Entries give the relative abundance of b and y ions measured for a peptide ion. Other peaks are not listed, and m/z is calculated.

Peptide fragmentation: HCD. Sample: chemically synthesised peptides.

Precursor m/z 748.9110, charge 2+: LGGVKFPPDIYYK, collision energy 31
(147.113 310) (y1)
(171.113 60) (b2)
(228.134 260) (b3)
(310.176 410) (y2)
(327.203 180) (b4)
(448.232 50) (y7^2+)
(455.298 100) (b5)
(456.253 40) (b9^2+)
(473.239 180) (y3)
(512.795 30) (b10^2+)
(585.813 80) (y9^2+)
(586.324 260) (y4)
(602.366 460) (b6)
(663.858 40) (y11^2+)
(692.369 120) (y12^2+)
(701.350 20) (y5)
(798.403 130) (y6)
(895.456 1000) (y7)
(911.499 200) (b9)
(1024.583 260) (b10)
(1042.524 380) (y8)
(1170.619 170) (y9)
(1187.646 150) (b11)
(1350.709 50) (b12)

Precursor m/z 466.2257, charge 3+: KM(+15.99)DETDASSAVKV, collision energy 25
(118.086 180) (y1)
(246.181 330) (y2)
(252.163 160) (y5^2+)
(276.138 40) (b2)
(295.679 270) (y6^2+)
(311.131 70) (b5^2+)
(331.198 60) (y7^2+)
(345.250 360) (y3)
(368.645 350) (b6^2+)
(391.165 50) (b3)
(404.163 280) (b7^2+)
(416.287 560) (y4)
(447.679 200) (b8^2+)
(503.319 960) (y5)
(520.207 170) (b4)
(590.351 830) (y6)
(621.255 200) (b5)
(661.388 190) (y7)
(736.282 1000) (b6)
(776.415 110) (y8)
(807.319 490) (b7)
(894.351 100) (b8)
(1052.420 40) (b10)
(1151.489 70) (b11)

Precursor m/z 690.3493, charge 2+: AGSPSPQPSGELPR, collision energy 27
(129.066 10) (b2)
(175.119 10) (y1)
(216.098 50) (b3)
(272.172 110) (y2)
(313.151 40) (b4)
(378.206 20) (y7^2+)
(385.256 60) (y3)
(400.183 150) (b5)
(490.762 740) (y9^2+)
(497.235 30) (b6)
(534.278 80) (y10^2+)
(571.320 40) (y5)
(582.804 1000) (y11^2+)
(625.294 140) (b7)
(626.320 290) (y12^2+)
(654.831 20) (y13^2+)
(658.352 30) (y6)
(755.405 710) (y7)
(883.463 40) (y8)
(980.516 500) (y9)
(995.443 10) (b11)
(1067.548 100) (y10)
(1108.527 20) (b12)
(1164.601 60) (y11)